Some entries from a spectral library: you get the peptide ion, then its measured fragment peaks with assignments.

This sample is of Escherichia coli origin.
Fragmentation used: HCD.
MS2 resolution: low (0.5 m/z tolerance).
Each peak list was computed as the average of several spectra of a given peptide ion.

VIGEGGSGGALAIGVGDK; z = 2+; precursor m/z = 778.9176
129.16 4 y1-H2O
147.12 4 y1
166.01 4
185.07 18 a2
201.06 4
213.18 11 b2
216.03 4
229.07 6
246.15 4
270.09 4 b3
319.18 7 y3
326.18 3
328.95 4
357.15 36
358.12 4
363.26 9
364.23 5
371.33 4 a4
381.25 13 b4-H2O
399.17 3 b4
428.37 5 a5
444.15 14
445.80 3
456.38 5 b5
475.26 8 y5
483.15 3
515.37 3
527.35 6
554.77 3
579.84 3 y14++
588.39 4 y6
591.28 8
592.25 7
596.38 5
609.24 100
610.26 3
611.38 5
614.36 6
639.52 4
646.15 4
659.46 6 y7
662.34 3
680.63 6
686.49 3
729.50 3 y17++
756.49 4
757.35 3
760.44 7
761.32 5
762.54 3
769.83 11 precursor-H2O++
770.55 4
772.60 4 y8
843.18 3
900.52 4 y10
929.31 3
957.48 4 y11
1044.66 5 y12
1101.76 4 y13
1134.69 3
1158.68 12 y14
1159.71 5 y14 13C
1344.72 17 y16
1345.77 3 y16 13C
Probability correct: 99%

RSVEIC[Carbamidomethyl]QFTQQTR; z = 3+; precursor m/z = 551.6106
224.23 65
241.16 5
243.23 17
249.16 5
343.23 11 b3
371.34 6
373.22 41 b6++
387.28 14 y3-NH3
444.26 5 a4
472.29 100 b4
473.27 12 b4 13C
497.29 3
532.32 40 y4
557.35 9 a5
585.39 84 b5
633.37 93 y5
634.37 16 y5 13C
648.35 30
654.40 16
680.52 12 b11-H2O++
746.48 8
747.51 10
780.48 75 y6
781.43 13 y6 13C
873.49 63 b7
874.47 21 b7 13C
892.40 11
908.53 42 y7
909.47 7 y7 13C
1068.48 7 y8
Probability correct: 99%

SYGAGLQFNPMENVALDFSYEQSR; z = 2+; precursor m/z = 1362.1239
175.24 24 y1
262.18 52 y2
292.28 28
298.98 21
376.01 29
417.33 22
418.27 30 b5-H2O
477.93 35
501.92 23
514.60 30
521.49 22 a6
531.23 23 b6-H2O
660.28 33 b7-NH3
669.92 34
682.30 25 y5
707.37 26
724.83 25
729.07 34
737.37 31
751.39 24 y6-H2O
769.43 87 y6
770.49 36 y6 13C
779.61 28 y13++
839.28 28
844.26 37
861.41 26
871.51 24
876.67 21
884.64 24 y15-H2O++
903.78 48
916.47 92 y7
937.55 21
959.34 22
973.39 24
1019.17 23
1031.65 64 y8
1032.47 22 y8 13C
1046.22 21
1065.64 34
1088.64 26
1122.81 21
1144.61 88 y9
1145.34 26
1159.72 22
1170.48 21
1172.63 23
1195.39 29
1199.23 29
1202.22 23
1214.68 25
1215.50 100 y10
1276.38 21
1295.77 23 b12
1312.90 48
1314.55 46 y11
1343.53 30
1404.13 24
1419.49 25
1428.63 72 y12
1557.71 27 y13
1562.87 32
1786.02 39 y15
1786.88 24 y15 13C
1844.28 24
Probability correct: 99%